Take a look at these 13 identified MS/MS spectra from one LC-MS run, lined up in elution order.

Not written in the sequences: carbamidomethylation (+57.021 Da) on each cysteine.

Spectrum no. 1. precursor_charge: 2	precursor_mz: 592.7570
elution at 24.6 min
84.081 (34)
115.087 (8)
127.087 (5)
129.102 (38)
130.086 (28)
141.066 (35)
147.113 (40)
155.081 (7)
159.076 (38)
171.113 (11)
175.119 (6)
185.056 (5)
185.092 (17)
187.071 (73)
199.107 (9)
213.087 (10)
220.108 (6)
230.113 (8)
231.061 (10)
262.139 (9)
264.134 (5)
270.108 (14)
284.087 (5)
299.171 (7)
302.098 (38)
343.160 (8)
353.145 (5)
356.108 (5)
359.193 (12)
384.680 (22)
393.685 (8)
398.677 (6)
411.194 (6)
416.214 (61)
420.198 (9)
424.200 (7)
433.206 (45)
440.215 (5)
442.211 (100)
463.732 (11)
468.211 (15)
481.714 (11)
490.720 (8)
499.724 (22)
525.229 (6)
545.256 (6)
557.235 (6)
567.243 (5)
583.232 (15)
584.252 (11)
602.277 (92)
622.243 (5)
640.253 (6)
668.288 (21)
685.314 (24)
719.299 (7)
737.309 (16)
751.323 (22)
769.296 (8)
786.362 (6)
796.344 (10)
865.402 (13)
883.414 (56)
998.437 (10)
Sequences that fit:
  SGLTCSMWDK (prob. 90%)
Calculated monoisotopic mass: 1183.5002 Da
Cleavages seen: 4 of 9
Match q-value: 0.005
Annotated peaks:
84.081 K-NH3 immonium
129.102 y1-H2O
130.086 y1-NH3
147.113 y1
262.139 y2
359.193 b4
584.252 precursor-NH3++
719.299 b7-H2O
737.309 b7

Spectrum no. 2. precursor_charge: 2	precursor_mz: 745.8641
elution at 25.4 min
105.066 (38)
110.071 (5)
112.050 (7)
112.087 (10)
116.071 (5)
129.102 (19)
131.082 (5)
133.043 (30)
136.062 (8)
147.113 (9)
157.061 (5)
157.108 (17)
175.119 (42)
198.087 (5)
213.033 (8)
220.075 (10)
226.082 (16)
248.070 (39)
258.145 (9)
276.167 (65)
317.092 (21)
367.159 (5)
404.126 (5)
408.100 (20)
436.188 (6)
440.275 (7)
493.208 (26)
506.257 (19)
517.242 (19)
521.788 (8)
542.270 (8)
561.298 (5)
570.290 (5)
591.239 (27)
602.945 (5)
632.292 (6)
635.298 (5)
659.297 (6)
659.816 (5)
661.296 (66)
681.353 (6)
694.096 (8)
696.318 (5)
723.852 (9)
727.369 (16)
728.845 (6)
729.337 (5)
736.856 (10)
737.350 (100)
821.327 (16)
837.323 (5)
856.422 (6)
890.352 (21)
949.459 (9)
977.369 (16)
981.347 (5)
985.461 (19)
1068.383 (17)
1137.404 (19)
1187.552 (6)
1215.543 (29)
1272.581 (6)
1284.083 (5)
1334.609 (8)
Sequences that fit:
  RQQETAAAETETR (prob. 99%)
Calculated monoisotopic mass: 1489.7121 Da
Cleavages seen: 6 of 12
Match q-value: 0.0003
Annotated peaks:
112.087 R-NH3 immonium
157.108 y1-H2O
175.119 y1
276.167 y2
506.257 y4
542.270 b4
635.298 y5
659.297 y12-NH3++
736.856 precursor-H2O++
737.350 precursor-NH3++
856.422 b8
949.459 y9
985.461 b9
1215.543 b11
1334.609 y12

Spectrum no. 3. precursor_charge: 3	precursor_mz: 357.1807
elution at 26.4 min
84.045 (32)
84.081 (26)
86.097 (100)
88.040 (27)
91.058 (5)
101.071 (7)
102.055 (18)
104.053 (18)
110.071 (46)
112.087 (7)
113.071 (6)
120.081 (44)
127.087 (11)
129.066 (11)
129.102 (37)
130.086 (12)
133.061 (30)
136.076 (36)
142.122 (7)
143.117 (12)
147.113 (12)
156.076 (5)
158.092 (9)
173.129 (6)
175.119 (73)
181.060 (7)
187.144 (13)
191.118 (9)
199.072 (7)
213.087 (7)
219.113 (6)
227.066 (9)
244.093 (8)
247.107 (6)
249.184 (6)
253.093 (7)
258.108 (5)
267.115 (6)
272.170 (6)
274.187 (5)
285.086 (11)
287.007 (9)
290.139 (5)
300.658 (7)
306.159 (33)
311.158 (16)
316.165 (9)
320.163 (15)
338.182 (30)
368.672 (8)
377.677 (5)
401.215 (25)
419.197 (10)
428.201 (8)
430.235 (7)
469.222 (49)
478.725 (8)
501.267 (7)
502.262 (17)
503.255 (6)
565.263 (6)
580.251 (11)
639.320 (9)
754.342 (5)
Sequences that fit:
  LTTDHTPER (prob. 99%)
Calculated monoisotopic mass: 1068.5200 Da
Cleavages seen: 7 of 8
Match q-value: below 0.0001
Annotated peaks:
84.045 E-H2O immonium
86.097 L/I immonium
88.040 D immonium
102.055 E immonium
110.071 H immonium
112.087 R-NH3 immonium
158.092 y1-NH3
175.119 y1
187.144 a2
311.158 y5-H2O++
320.163 y5++
368.672 y6-H2O++
377.677 y6++
401.215 y3
419.197 y7-H2O++
428.201 y7++
478.725 y8++
502.262 y4
639.320 y5
754.342 y6

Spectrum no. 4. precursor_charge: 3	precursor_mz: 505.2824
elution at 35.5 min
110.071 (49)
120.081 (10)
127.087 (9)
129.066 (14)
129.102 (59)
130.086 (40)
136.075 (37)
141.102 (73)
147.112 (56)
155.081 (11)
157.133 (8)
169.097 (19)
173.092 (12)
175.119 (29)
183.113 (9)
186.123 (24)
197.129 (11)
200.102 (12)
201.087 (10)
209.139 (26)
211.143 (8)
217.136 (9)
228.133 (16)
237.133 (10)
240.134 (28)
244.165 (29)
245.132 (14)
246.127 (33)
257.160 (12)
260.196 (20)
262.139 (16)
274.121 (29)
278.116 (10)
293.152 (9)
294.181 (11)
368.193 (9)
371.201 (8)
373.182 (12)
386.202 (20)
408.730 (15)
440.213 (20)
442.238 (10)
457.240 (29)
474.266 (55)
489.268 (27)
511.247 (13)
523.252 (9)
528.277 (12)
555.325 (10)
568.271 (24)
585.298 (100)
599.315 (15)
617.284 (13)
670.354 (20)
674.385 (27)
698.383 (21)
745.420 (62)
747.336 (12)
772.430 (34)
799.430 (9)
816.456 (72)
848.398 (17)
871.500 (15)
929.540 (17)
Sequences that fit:
  KMWTRLIVHSDK (prob. 90%)
Calculated monoisotopic mass: 1512.8235 Da
Cleavages seen: 4 of 11
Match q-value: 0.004
Annotated peaks:
110.071 H immonium
129.102 y1-H2O
130.086 y1-NH3
147.112 y1
262.139 y2
293.152 y5++
408.730 b6++
568.271 y5-NH3
585.298 y5
698.383 y6
799.430 b6-NH3
816.456 b6
929.540 b7

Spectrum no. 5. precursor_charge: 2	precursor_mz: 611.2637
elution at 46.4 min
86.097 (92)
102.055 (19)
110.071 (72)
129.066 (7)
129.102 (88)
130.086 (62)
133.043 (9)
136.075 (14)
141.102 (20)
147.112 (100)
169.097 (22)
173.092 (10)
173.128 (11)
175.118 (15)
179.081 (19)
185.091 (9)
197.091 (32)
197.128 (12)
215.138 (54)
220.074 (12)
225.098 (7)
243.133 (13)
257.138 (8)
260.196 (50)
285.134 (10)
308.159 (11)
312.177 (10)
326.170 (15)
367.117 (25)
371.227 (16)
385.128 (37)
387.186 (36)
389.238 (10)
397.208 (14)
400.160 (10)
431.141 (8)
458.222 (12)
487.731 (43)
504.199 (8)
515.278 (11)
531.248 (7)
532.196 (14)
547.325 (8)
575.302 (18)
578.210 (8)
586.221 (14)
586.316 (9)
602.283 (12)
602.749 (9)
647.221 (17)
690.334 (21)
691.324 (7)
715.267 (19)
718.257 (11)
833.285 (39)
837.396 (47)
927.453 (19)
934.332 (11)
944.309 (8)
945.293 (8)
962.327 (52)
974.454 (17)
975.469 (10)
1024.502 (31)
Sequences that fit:
  CSHFDADEIK (prob. 99%)
Calculated monoisotopic mass: 1220.5132 Da
Cleavages seen: 9 of 9
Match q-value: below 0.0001
Annotated peaks:
86.097 L/I immonium
102.055 E immonium
110.071 H immonium
129.102 y1-H2O
130.086 y1-NH3
133.043 a1
147.112 y1
215.138 int. EI-CO
220.074 a2
225.098 int. SH
243.133 int. EI
257.138 int. HF-CO
260.196 y2
285.134 int. HF
367.117 b3-H2O
371.227 y3-H2O
385.128 b3
389.238 y3
400.160 int. HFD
431.141 int. DADE
487.731 y8++
504.199 a4
531.248 y9++
532.196 b4
575.302 y5
602.749 precursor-NH3++
647.221 b5
690.334 y6
718.257 b6
833.285 b7
837.396 y7
934.332 a8
944.309 b8-H2O
962.327 b8
974.454 y8

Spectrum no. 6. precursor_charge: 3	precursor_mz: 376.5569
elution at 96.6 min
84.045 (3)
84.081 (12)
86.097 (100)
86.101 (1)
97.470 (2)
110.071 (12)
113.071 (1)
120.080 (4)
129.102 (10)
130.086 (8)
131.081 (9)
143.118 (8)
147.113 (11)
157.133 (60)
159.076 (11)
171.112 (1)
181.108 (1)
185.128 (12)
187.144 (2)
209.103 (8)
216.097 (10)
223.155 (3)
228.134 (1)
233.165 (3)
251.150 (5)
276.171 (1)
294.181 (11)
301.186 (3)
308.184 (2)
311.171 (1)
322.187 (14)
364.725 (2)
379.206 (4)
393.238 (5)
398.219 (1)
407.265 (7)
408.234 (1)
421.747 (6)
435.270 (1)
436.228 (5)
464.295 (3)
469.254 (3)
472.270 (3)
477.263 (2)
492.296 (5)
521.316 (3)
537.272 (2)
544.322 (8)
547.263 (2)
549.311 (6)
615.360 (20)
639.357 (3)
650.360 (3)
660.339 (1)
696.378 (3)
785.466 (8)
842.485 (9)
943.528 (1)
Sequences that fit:
  ALTGGIAHLFK (prob. 99%)
Calculated monoisotopic mass: 1126.6499 Da
Cleavages seen: 9 of 10
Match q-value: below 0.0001
Annotated peaks:
84.081 K-NH3 immonium
86.097 L/I immonium
110.071 H immonium
120.080 F immonium
129.102 y1-H2O
130.086 y1-NH3
131.081 int. TG-CO
143.118 int. GI-CO
147.113 y1
157.133 a2
159.076 int. TG
171.112 int. GI
181.108 int. AH-CO
185.128 b2
209.103 int. AH
216.097 int. TGG
223.155 int. HL-CO
228.134 int. GGI
251.150 int. HL
276.171 y2-H2O
294.181 y2
308.184 y5++
322.187 int. IAH
364.725 y6++
379.206 int. GIAH
393.238 y7++
398.219 int. HLF
407.265 y3
421.747 y8++
435.270 int. IAHL
469.254 int. AHLF
472.270 y9++
544.322 y4
615.360 y5
785.466 y7
842.485 y8
943.528 y9

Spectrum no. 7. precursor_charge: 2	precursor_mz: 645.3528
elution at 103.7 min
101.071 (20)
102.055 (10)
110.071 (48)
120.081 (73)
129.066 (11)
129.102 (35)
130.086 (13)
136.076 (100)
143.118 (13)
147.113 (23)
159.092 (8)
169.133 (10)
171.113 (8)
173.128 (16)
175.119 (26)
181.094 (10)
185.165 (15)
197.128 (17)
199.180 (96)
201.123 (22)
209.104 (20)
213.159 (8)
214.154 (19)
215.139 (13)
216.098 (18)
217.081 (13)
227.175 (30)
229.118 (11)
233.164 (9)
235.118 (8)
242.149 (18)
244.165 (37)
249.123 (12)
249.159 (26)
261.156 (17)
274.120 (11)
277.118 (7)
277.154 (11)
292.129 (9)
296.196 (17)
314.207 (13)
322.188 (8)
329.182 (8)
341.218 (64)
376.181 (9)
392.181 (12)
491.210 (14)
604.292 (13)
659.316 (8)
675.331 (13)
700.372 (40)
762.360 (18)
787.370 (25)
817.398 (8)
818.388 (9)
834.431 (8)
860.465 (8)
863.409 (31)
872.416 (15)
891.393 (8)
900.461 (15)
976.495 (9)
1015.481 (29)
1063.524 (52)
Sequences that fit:
  LISLTSALDDNK (prob. 99%)
Calculated monoisotopic mass: 1288.6874 Da
Cleavages seen: 10 of 11
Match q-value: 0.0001
Annotated peaks:
129.102 y1-H2O
130.086 y1-NH3
147.113 y1
199.180 a2
227.175 b2
261.156 y2
296.196 b3-H2O
314.207 b3
376.181 y3
491.210 y4
604.292 y5
675.331 y6
762.360 y7
863.409 y8
976.495 y9
1063.524 y10
Likely interfering peptide: YLDLGAYYSAR, 2+, precursor 646.32. Ions: y1 175.119, b2 277.154, b3 392.181, y5 659.316, y7 787.370, y8 900.461, y9 1015.481

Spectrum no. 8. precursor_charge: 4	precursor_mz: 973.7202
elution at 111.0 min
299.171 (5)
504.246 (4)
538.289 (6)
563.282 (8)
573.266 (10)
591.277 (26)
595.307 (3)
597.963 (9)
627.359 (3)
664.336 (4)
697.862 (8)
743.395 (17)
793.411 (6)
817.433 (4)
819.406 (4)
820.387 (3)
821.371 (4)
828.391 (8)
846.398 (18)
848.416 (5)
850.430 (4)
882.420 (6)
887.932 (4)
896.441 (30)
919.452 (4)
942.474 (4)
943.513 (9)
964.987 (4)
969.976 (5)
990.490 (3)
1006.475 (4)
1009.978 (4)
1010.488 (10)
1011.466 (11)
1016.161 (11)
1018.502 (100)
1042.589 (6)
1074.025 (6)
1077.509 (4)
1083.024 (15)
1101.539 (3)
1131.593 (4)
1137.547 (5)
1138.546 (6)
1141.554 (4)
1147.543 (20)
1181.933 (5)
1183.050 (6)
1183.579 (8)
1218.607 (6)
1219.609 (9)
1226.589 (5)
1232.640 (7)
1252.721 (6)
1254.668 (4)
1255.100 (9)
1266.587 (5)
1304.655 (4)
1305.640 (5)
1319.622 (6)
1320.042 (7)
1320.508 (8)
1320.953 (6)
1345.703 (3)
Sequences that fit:
  SPSYGVPSAPPTLEGSAEEPFPGGGEGPRPGPSSEQLNR (prob. 90%)
Calculated monoisotopic mass: 3890.8347 Da
Cleavages seen: 14 of 38
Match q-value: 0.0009
Annotated peaks:
504.246 int. PSYGV
538.289 int. PPTLE
563.282 a6
573.266 b6-H2O
591.277 b6
595.307 int. PPTLEG
597.963 y18+++
697.862 y13++
819.406 y16++
828.391 b9-H2O
846.398 b9
887.932 y18-NH3++
896.441 y18++
969.976 y19++
1009.978 y20-NH3++
1016.161 y30+++
1018.502 y20++
1074.025 y21-H2O++
1083.024 y21++
1138.546 y22-H2O++
1141.554 b12
1147.543 y22++
1183.050 y23++
1226.589 y24++
1255.100 y25++
1319.622 y26++

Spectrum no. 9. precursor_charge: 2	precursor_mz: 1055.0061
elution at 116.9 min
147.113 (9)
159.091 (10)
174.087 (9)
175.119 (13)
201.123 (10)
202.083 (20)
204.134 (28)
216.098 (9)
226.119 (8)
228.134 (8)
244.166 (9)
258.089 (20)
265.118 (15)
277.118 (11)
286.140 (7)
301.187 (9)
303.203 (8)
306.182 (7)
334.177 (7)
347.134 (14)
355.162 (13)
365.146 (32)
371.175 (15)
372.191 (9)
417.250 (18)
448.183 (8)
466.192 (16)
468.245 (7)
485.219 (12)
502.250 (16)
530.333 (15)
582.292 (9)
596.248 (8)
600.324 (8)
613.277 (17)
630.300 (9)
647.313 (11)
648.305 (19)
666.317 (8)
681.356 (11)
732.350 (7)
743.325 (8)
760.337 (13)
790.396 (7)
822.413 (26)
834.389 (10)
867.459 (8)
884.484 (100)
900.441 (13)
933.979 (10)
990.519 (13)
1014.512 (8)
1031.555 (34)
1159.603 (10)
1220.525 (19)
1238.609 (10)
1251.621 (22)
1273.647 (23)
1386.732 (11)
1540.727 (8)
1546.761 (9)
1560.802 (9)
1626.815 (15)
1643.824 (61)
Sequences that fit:
  NSYTPCLNQFPQELNVGK (prob. 99%)
Calculated monoisotopic mass: 2107.9997 Da
Cleavages seen: 14 of 17
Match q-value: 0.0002
Annotated peaks:
147.113 y1
174.087 a2
202.083 b2
204.134 y2
226.119 int. PQ
228.134 int. LN
258.089 int. PC
265.118 int. YT
303.203 y3
347.134 b3-H2O
355.162 int. PQE
365.146 b3
371.175 int. PCL
417.250 y4
448.183 b4-H2O
466.192 b4
468.245 int. PQEL
485.219 int. PCLN
530.333 y5
582.292 int. PQELN
613.277 int. PCLNQ
681.356 int. PQELNV
822.413 y14++
867.459 y8-NH3
884.484 y8
1014.512 y9-NH3
1031.555 y9
1159.603 y10
1273.647 y11
1386.732 y12
1546.761 y13
1626.815 y14-NH3
1643.824 y14

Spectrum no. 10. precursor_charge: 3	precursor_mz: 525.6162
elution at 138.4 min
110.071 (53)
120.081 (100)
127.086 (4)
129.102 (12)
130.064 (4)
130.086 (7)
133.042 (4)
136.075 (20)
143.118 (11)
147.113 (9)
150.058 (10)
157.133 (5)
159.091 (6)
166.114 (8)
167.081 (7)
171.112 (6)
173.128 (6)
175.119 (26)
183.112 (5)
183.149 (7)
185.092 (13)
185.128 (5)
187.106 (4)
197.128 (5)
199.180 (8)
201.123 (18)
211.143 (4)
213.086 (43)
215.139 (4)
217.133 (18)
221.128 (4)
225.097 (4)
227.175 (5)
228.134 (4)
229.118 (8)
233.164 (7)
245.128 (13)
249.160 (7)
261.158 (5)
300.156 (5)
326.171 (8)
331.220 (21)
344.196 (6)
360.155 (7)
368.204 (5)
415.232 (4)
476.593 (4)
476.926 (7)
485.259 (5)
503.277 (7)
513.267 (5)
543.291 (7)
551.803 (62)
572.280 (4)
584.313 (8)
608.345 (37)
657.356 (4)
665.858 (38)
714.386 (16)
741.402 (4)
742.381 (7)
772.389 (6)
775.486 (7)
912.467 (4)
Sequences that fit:
  FPDLPFVALEDRR (prob. 99%)
Calculated monoisotopic mass: 1573.8253 Da
Cleavages seen: 7 of 12
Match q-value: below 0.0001
Annotated peaks:
120.081 F immonium
143.118 int. VA-CO
157.133 int. AL-CO
166.114 y2++
171.112 int. VA
175.119 y1
183.149 int. LP-CO
185.092 int. PD-CO
185.128 int. AL
201.123 int. DL-CO
211.143 int. LP
213.086 int. PD
217.133 a2
229.118 int. DL
245.128 b2
326.171 int. PDL
331.220 y2
344.196 int. PFV
360.155 b3
415.232 int. PFVA
476.593 y12+++
503.277 y8++
543.291 y9-NH3++
551.803 y9++
608.345 y10++
657.356 int. PFVALE
665.858 y11++
714.386 y12++
741.402 y6-H2O
742.381 y6-NH3

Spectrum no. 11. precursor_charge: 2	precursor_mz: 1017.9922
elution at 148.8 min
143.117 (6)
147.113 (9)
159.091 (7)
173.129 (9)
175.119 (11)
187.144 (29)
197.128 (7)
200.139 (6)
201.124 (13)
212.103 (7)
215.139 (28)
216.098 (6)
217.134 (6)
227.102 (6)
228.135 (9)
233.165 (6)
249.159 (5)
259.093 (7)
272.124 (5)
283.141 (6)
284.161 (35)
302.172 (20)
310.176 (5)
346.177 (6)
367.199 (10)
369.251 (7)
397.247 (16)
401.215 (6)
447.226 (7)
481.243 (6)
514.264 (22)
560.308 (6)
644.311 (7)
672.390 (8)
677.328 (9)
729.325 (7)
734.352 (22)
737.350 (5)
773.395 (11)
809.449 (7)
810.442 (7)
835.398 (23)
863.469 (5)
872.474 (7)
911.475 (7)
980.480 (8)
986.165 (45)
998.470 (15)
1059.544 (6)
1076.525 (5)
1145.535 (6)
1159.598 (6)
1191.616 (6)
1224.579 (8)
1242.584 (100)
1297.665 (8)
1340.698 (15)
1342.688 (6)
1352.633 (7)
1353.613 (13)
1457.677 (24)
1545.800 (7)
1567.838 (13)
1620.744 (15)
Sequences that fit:
  TLSLYSQPFYTGYFGYK (prob. 99%)
Calculated monoisotopic mass: 2033.9775 Da
Cleavages seen: 14 of 16
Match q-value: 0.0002
Annotated peaks:
147.113 y1
173.129 int. LS-CO
187.144 a2
197.128 b2-H2O
201.124 int. LS
215.139 b2
216.098 int. SQ
284.161 b3-H2O
302.172 b3
310.176 y2
367.199 y3
397.247 b4-H2O
514.264 y4
560.308 b5-H2O
677.328 y5
729.325 int. PFYTGY
734.352 y6
835.398 y7
998.470 y8
1145.535 y9
1224.579 y10-H2O
1242.584 y10
1352.633 y11-H2O
1353.613 y11-NH3
1457.677 y12
1620.744 y13

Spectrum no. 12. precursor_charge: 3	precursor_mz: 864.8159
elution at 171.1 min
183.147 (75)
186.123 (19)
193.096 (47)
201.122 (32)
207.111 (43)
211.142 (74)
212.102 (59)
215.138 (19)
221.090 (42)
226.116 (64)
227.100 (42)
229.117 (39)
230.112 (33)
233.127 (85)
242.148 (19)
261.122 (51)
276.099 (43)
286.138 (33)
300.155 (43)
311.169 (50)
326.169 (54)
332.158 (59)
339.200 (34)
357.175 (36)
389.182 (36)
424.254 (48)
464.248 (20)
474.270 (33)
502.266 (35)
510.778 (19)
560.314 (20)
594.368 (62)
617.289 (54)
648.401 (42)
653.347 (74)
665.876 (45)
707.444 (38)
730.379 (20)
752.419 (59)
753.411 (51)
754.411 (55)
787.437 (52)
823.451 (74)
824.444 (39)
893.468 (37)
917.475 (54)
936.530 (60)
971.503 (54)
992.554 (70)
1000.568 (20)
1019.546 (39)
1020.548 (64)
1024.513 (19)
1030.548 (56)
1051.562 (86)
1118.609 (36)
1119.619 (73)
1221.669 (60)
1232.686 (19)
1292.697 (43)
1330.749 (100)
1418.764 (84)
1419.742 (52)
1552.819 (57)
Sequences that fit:
  GYLPNVLGIIPYAGIDLAVYETLK (prob. 90%)
Calculated monoisotopic mass: 2591.4251 Da
Cleavages seen: 9 of 23
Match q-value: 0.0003
Annotated peaks:
193.096 a2
221.090 b2
242.148 int. AGI
286.138 int. GID
300.155 int. DLA
311.169 int. PNV
332.158 int. PYA
357.175 int. AGID
389.182 int. PYAG
424.254 int. LPNV
502.266 int. PYAGI
617.289 int. PYAGID
653.347 y5
752.419 y6
823.451 y7
824.444 y15-H2O++
936.530 y8
1051.562 y9
1221.669 y11
1292.697 y12
1552.819 y14

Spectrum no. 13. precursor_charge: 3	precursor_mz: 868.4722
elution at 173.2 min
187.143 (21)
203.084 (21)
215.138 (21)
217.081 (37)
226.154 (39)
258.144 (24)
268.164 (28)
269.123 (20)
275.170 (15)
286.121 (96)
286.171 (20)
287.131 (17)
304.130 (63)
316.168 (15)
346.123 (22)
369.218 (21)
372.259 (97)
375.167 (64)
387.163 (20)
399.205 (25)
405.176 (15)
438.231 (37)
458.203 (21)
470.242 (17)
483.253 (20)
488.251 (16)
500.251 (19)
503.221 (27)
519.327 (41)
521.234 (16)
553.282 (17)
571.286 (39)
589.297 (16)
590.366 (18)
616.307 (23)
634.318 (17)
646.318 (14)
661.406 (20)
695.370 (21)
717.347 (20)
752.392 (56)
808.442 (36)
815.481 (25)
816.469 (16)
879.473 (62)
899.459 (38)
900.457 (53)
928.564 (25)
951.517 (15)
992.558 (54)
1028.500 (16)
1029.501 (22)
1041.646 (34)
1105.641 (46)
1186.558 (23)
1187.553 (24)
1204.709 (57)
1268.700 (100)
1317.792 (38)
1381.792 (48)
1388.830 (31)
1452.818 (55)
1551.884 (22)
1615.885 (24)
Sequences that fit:
  ATMALTLGGTAYAIYLLAM[Oxidation]AAFPKK (prob. 99%)
Calculated monoisotopic mass: 2602.3903 Da
Cleavages seen: 17 of 24
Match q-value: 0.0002
Annotated peaks:
187.143 int. LT-CO
203.084 int. MA
215.138 int. LT
226.154 int. PK
286.121 b3-H2O
304.130 b3
316.168 int. MAL
372.259 y3
375.167 b4
470.242 b5-H2O
488.251 b5
519.327 y4
571.286 b6-H2O
589.297 b6
590.366 y5
661.406 y6
808.442 y7
879.473 y8
899.459 b10-H2O
928.564 y9-CH4SO
951.517 y18++
992.558 y9
1041.646 y10-CH4SO
1105.641 y10
1204.709 y11-CH4SO
1268.700 y11
1317.792 y12-CH4SO
1381.792 y12
1388.830 y13-CH4SO
1452.818 y13
1551.884 y14-CH4SO
1615.885 y14

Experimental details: Sample source (organism): Mus musculus. Experimental condition: genotype: wild type. The proteins underwent trypsin digestion. Instrument: Q Exactive Plus, HCD.